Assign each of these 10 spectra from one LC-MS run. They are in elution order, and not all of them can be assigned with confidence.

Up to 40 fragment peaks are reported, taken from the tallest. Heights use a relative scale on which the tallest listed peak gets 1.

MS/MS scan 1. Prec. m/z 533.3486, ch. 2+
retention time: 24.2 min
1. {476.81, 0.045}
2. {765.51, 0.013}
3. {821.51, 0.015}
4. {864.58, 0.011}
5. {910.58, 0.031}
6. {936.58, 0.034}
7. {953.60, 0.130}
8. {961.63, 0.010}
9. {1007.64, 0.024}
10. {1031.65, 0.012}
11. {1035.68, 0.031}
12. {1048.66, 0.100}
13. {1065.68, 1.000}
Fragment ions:
821.51 b7
765.51 y6-NH3
864.58 y7-NH3
961.63 y8-NH3
1065.68 precursor
Suggested sequence: SPVKRPRLL
Confidence in the match: weak, 60%
Competing matches: none in contention

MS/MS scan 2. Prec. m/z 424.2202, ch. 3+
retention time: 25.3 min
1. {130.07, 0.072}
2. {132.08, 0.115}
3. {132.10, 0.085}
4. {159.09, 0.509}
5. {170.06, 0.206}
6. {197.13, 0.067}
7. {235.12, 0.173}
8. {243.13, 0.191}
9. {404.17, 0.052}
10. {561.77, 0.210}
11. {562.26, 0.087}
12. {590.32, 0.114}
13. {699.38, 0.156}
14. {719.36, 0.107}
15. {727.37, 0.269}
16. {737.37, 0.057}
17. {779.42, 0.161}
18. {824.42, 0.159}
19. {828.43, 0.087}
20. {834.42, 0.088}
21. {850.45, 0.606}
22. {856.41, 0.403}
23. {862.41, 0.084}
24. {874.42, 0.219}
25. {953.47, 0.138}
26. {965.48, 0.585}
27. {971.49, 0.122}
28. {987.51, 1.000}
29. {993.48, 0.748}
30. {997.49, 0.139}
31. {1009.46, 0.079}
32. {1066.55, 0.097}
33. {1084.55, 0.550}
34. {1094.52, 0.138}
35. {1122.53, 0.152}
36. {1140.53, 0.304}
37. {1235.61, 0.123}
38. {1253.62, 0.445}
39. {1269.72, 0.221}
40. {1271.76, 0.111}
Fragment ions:
132.10 y1
779.42 y7
850.45 y8
987.51 y9
1084.55 y10
243.13 y2-H2O
1066.55 y10-H2O
856.41 b8-NH3
993.48 b9-NH3
1122.53 b10-NH3
561.77 b10-NH3++
235.12 internal PH
159.09 Imm-W
Suggested sequence: WPHAGRPAHEL
Confidence in the match: very strong, 99%
Competing matches: none in contention
Elemental formula: C58H83N19O14; Cleavages seen: 5 of 10; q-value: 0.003; Order taken from the database: G5-E10

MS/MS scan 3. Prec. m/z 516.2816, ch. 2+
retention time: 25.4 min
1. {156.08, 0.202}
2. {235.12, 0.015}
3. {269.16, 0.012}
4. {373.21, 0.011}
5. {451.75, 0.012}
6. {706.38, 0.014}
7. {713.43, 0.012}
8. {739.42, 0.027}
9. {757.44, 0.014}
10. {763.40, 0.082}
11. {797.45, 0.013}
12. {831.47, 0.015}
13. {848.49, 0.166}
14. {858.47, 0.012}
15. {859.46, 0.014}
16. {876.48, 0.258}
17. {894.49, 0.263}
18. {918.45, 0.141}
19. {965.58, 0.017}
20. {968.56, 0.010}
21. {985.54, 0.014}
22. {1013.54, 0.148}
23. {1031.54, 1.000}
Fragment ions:
156.08 y1
269.16 y2
797.45 y7
894.49 y8
235.12 b2
706.38 b6
763.40 b7
876.48 b8
373.21 b3-H2O
858.47 b8-H2O
859.46 b8-NH3
848.49 a8
Suggested sequence: HPRAPFGLH
Confidence in the match: very strong, 99%
Competing matches: none in contention
Elemental formula: C48H70N16O10; Cleavages seen: 5 of 8; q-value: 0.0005; Order taken from the database: R3-F6

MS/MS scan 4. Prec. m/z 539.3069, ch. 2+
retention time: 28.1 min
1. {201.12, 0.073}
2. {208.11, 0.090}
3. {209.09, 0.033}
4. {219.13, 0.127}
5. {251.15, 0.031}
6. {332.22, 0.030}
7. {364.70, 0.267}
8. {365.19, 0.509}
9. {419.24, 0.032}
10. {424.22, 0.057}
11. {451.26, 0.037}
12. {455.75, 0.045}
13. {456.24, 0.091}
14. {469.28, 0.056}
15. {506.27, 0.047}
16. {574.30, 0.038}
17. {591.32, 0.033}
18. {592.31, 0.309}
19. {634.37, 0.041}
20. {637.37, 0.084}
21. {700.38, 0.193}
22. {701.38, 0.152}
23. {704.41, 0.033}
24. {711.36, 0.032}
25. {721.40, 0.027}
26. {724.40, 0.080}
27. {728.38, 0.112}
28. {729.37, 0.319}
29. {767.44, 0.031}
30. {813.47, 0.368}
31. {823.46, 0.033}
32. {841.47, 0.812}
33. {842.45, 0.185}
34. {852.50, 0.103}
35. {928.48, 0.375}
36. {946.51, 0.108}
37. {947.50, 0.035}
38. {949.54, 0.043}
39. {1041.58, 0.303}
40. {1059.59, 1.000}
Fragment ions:
219.13 y2
332.22 y3
469.28 y4
637.37 y6
724.40 y7
852.50 y8
949.54 y9
946.51 b9
201.12 y2-H2O
208.11 b2-H2O
209.09 b2-NH3
424.22 b4-NH3
591.32 b6-H2O
592.31 b6-NH3
728.38 b7-H2O
729.37 b7-NH3
364.70 b7-H2O++
365.19 b7-NH3++
841.47 b8-H2O
842.45 b8-NH3
251.15 internal HL
419.24 internal PAHL
506.27 internal PAHLS
Suggested sequence: QPKSPAHLSL
Confidence in the match: very strong, 99%
Competing matches: none in contention
Elemental formula: C48H80N14O14; Cleavages seen: 8 of 9; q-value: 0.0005; Order taken from the database: P5-A6

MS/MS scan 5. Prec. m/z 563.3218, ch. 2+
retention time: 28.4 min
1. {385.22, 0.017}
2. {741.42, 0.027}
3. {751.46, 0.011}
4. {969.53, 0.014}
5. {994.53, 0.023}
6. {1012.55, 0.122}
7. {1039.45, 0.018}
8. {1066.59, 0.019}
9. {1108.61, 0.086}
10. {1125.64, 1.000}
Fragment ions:
741.42 y6
969.53 y8
385.22 b3
751.46 b6
1125.64 precursor
Suggested sequence: RVEPLRNEL
Confidence in the match: strong, 90%
Competing matches: none in contention
Elemental formula: C48H84N16O15; Cleavages seen: 3 of 8; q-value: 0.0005; Order taken from the database: V2-E3, P4-R6, N7-L9

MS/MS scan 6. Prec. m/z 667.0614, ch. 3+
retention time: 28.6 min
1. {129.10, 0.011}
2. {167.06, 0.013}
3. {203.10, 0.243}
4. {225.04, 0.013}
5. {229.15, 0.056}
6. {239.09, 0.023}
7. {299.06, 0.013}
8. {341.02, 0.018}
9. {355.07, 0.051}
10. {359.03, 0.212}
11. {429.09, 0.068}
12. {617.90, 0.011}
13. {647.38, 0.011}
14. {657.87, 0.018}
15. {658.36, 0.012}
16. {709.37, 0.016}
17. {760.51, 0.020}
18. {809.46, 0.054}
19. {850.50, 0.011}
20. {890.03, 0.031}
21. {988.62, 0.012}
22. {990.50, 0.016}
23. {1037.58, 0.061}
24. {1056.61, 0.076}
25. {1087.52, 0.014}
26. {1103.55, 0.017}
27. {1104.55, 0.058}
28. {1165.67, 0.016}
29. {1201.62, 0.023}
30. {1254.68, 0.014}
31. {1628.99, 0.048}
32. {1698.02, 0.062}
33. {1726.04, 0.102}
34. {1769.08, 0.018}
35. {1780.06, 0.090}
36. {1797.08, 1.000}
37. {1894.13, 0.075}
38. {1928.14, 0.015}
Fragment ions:
203.10 y2
1928.14 y17
809.46 b8
1037.58 b10
1165.67 b11
647.38 b12++
1698.02 b15
1797.08 b16
1894.13 b17
1780.06 b16-NH3
890.03 b16-H2O++
1769.08 a16
Suggested sequence: APKARIGDLDKKKYLVPS
Confidence in the match: strong, 90%
Competing matches: none in contention
Elemental formula: C91H155N25O25; Cleavages seen: 8 of 17; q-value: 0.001; Order taken from the database: P2-D8, L9-D10, K13-L15

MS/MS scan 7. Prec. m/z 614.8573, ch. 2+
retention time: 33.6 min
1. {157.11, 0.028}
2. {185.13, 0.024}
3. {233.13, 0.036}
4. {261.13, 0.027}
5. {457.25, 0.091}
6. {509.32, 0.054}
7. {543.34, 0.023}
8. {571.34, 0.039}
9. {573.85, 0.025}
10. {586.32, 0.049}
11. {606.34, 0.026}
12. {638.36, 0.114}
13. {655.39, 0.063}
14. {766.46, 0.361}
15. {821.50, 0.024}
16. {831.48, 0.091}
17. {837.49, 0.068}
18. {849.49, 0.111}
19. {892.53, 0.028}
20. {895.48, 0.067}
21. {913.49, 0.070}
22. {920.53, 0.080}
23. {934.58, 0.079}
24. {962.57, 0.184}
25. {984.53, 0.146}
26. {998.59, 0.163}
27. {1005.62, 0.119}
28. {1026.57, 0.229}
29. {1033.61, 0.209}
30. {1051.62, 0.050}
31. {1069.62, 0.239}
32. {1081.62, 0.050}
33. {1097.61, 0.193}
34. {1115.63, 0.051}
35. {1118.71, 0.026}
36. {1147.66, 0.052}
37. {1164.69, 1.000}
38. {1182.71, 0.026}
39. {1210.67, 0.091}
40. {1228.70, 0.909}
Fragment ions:
509.32 b5
638.36 b6
766.46 b7
913.49 b8
457.25 b8++
1026.57 b9
1097.61 b10
185.13 y2-H2O
849.49 b8-CH4SO
895.48 b8-H2O
962.57 b9-CH4SO
1033.61 b10-CH4SO
998.59 a9
1069.62 a10
606.34 precursor-NH3++
1228.70 precursor
Suggested sequence: RPAALEKM(+15.99)IAL
Confidence in the match: very strong, 99%
Competing matches: none in contention
Elemental formula: C54H97N15O15S; Cleavages seen: 6 of 10; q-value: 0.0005; Order taken from the database: R1-L5

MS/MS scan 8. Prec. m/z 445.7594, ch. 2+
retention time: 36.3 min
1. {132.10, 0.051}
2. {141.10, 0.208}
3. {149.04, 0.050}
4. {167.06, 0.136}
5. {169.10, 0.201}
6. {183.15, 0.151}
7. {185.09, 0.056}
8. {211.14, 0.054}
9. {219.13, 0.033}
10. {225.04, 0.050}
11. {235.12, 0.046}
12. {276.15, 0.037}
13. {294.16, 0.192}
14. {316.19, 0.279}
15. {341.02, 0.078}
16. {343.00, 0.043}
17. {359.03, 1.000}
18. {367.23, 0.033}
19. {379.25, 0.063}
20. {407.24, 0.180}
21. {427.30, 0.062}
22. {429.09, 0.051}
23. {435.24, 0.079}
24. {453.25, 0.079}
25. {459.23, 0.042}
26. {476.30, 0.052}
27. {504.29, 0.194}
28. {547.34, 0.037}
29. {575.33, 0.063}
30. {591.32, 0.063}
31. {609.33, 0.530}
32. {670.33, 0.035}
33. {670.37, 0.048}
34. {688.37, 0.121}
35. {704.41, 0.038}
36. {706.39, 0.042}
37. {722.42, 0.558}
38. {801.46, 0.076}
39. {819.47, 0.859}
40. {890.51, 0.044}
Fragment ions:
132.10 y1
219.13 y2
316.19 y3
453.25 y4
609.33 y6
722.42 y7
819.47 y8
169.10 b2
575.33 b6
435.24 y4-H2O
591.32 y6-H2O
704.41 y7-H2O
801.46 y8-H2O
141.10 a2
547.34 a6
890.51 precursor
183.15 internal PI-CO
185.09 internal PS
211.14 internal PI
235.12 internal HP
294.16 internal GVH
367.23 internal PIGV
407.24 internal IGVH
504.29 internal PIGVH
Suggested sequence: APIGVHPSL
Confidence in the match: very strong, 99%
Competing matches: none in contention
Elemental formula: C41H67N11O11; Cleavages seen: 7 of 8; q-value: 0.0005; Order taken from the database: G4-V5

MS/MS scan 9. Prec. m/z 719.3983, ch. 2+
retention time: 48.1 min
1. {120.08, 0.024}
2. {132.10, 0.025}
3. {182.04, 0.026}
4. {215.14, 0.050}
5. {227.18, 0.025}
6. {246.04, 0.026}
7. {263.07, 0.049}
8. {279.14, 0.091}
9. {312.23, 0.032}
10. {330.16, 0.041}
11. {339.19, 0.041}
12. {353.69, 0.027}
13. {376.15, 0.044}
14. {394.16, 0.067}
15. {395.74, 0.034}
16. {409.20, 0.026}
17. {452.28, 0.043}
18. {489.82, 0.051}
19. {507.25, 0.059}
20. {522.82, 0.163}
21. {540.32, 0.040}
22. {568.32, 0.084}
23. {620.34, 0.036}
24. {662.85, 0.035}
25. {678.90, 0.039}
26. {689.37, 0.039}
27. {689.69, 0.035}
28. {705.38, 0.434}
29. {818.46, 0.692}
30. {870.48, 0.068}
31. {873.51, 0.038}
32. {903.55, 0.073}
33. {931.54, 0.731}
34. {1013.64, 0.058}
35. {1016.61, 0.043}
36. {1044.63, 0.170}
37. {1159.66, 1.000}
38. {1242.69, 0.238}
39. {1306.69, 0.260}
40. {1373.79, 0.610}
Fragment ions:
132.10 y1
279.14 y2
394.16 y3
507.25 y4
870.48 y7
568.32 b5
705.38 b6
818.46 b7
931.54 b8
1044.63 b9
522.82 b9++
1159.66 b10
1306.69 b11
215.14 y2-CH4SO
330.16 y3-CH4SO
376.15 y3-H2O
1242.69 b11-CH4SO
903.55 a8
227.18 internal LL
263.07 internal DM(+15.99)
Suggested sequence: SPRQVHLLLDM(+15.99)L
Confidence in the match: very strong, 99%
Competing matches: none in contention
Elemental formula: C63H108N18O18S; Cleavages seen: 7 of 11; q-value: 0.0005; Order taken from the database: S1-V5

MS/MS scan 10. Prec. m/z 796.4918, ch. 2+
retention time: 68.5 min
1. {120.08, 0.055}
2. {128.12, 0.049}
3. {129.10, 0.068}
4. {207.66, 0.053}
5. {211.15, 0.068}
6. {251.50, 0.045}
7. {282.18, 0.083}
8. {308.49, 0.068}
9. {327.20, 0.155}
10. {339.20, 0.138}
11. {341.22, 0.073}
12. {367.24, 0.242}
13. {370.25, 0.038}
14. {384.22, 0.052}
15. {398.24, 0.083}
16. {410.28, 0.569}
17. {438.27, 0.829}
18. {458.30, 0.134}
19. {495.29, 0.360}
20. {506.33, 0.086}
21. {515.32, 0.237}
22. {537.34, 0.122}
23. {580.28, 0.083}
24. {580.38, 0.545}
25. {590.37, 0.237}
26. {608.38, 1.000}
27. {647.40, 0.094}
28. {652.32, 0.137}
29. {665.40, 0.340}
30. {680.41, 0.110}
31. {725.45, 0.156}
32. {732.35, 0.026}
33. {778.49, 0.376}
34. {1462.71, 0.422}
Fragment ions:
458.30 y5
211.15 b2
367.24 b4
438.27 b5
537.34 b6
608.38 b7
665.40 b8
778.49 b9
327.20 y4-H2O
590.37 b7-H2O
647.40 b8-H2O
410.28 a5
580.38 a7
341.22 internal VAGI
495.29 internal PVGAVA
Suggested sequence: LPVGAVAGIVTGVLVGVA
Confidence in the match: strong, 90%
Competing matches: none in contention
Elemental formula: C74H130N18O20; Cleavages seen: 8 of 17; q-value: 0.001; Order taken from the database: L1-P2, V3-G4, V10-V13, L14-A18

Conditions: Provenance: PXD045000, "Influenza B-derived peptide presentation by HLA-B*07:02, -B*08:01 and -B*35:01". The sample derives from Homo sapiens. Sample conditions: strain: C1R.B*07:02; material: B-lymphoblastoid cells; genotype: transfected with HLA-B*07:02; treatment: uninfected; extract: HLA class I peptides immunopurified with W6/32 antibody; fraction: pool 5. The spectra come from peptides that were not subjected to protease digestion. The measurements were made on Q Exactive.